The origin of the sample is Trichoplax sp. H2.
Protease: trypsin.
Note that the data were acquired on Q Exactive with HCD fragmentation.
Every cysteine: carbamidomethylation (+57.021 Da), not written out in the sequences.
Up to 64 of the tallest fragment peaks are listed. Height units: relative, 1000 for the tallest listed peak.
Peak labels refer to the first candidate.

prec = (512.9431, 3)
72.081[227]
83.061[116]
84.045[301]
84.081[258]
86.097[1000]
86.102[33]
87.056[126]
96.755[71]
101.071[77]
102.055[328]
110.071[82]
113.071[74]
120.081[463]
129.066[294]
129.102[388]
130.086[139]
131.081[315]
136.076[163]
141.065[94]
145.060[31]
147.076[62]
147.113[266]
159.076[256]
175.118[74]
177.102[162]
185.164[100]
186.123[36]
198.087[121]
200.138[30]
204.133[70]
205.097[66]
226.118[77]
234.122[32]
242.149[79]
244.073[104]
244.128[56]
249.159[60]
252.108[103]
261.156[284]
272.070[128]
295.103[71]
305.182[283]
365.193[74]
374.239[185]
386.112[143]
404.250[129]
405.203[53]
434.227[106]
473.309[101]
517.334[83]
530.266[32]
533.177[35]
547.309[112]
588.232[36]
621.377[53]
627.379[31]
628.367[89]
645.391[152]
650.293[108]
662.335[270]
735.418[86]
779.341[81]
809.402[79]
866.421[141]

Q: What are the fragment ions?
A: y(1) at 147.113, y(3) at 305.182, y(4) at 404.250, y(5) at 517.334, y(6) at 645.391, b(2) at 252.108, b(3) at 365.193, b(6) at 650.293, b(7) at 779.341, y(1)-H2O at 129.102, y(1)-NH3 at 130.086, y(2)-H2O at 200.138, y(6)-H2O at 627.379, y(6)-NH3 at 628.367, a(1) at 87.056, immonium V at 72.081, immonium E-H2O at 84.045, immonium K-NH3 at 84.081, immonium L/I at 86.097, immonium Q at 101.071, immonium E at 102.055, immonium H at 110.071

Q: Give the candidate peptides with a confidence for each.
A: NHIGNNEIQIVSAK (firm)
Another precursor seems to contribute: ASGFDIETGK, charge 2, m/z 512.75; its peaks: b(2) at 159.076, y(2) at 204.133, y(4) at 434.227, y(5) at 547.309, y(6) at 662.335, y(7) at 809.402, y(8) at 866.421